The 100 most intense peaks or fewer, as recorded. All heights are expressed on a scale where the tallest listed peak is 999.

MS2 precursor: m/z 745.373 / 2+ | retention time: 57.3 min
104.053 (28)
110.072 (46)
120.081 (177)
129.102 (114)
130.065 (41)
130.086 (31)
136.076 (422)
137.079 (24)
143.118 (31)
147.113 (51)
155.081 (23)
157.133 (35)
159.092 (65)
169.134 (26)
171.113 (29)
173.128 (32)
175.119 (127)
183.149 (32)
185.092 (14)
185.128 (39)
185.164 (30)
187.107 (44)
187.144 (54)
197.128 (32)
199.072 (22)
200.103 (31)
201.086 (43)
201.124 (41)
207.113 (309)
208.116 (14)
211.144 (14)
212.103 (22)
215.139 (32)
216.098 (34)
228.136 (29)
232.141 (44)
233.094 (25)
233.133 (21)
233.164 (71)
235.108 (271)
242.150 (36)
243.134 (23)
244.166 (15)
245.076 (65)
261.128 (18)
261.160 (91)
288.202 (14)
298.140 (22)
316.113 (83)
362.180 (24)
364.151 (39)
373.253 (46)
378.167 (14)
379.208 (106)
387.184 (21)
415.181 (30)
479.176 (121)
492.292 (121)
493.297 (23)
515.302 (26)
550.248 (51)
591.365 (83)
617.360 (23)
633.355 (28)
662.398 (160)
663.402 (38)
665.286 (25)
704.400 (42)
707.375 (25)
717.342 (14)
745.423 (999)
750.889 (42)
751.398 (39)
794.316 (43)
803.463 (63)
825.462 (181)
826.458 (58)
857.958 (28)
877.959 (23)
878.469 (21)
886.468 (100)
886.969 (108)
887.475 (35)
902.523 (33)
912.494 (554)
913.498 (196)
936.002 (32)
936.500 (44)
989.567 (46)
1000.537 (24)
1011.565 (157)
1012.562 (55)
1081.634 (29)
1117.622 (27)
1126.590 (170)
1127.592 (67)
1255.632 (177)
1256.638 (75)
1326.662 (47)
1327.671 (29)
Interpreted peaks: nothing assigned
Best candidate: no confident match
Measured neutral mass: 1488.731 Da

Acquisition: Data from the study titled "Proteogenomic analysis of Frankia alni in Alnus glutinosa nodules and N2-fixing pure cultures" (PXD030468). Conditions of this sample: organism: Frankia alni; strain: ACN14a. Proteins were cut into peptides with trypsin. Instrument of acquisition: Q Exactive HF.